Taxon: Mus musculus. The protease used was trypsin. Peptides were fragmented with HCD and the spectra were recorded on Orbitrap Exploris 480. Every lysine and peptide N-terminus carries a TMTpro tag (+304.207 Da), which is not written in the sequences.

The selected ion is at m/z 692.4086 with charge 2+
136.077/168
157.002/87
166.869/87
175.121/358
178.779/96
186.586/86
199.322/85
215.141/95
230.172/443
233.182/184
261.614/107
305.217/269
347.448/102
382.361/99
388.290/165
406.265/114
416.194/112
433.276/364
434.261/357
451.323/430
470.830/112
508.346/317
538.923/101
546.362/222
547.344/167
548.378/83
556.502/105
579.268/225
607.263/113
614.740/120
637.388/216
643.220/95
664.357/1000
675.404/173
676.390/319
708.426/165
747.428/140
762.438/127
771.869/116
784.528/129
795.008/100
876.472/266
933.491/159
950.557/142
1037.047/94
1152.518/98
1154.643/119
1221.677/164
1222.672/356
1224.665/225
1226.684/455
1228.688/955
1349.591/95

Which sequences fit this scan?
ELEAEGK
Match confidence: 99%
Next best: none close

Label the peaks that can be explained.
whole tag: 305.217
a1: 406.265
b1: 434.261
y1: 451.323
y2: 508.346
b2: 547.344
y3: 637.388
b3: 676.390
y4: 708.426
b4: 747.428
b5: 876.472
b6: 933.491
y6: 950.557

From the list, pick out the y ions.
y1, y2, y3, y4 and y6.